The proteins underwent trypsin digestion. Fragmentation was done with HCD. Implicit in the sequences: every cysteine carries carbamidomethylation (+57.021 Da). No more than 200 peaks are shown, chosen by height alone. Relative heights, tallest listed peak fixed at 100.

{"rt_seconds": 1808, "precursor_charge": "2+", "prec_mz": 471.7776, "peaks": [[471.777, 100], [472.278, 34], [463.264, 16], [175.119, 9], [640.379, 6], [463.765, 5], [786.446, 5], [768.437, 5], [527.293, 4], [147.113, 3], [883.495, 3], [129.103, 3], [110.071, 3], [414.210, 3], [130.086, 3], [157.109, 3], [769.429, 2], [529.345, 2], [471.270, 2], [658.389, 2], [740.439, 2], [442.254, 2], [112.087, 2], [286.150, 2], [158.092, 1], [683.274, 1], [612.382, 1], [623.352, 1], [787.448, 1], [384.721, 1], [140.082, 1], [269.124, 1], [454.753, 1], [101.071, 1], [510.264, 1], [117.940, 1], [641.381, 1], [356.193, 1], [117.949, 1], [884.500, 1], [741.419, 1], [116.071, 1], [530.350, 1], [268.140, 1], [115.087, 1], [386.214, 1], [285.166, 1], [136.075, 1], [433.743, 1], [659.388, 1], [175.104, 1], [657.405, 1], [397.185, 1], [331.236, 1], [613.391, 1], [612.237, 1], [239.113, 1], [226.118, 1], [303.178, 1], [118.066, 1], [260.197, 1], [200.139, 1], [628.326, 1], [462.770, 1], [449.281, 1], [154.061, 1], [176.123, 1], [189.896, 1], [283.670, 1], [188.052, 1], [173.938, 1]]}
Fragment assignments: y1 +R (175.119); y2 +Q (303.178); y4 +LL (529.345); y5 +E (658.389); y6 +Q (786.446); b2 +RQ (285.166); b3 +E (414.210); b4 +L (527.293); b5 +L (640.379); b6 +Q (768.437); b6++ (384.721); y1-H2O (157.109); y1-NH3 (158.092); y2-NH3 (286.150); b2-NH3 (268.140); b3-NH3 (397.185); b4-NH3 (510.264); b5-NH3 (623.352); a3 (386.214); a5 (612.382); a6 (740.439); parent-H2O++ (462.770); parent-NH3++ (463.264); parent++ (471.777); imm. Q (101.071); imm. R-NH3 (112.087); y1 isotope (176.123); parent-NH3++ isotope (463.765); parent++ isotope (472.278); y4 isotope (530.350); a5 isotope (613.391); b5 isotope (641.381); y5 isotope (659.388); y6 isotope (787.448)
Peptide call: RQELLQR 0.85 / none of these 0.15
Calculated monoisotopic mass: 941.5407 Da; Precursor mass error: -0.0 ppm; Explained intensity: 84%; Backbone bonds with an ion: 6 of 6; Measured neutral mass: 941.541 Da; Stretches of unproven order: none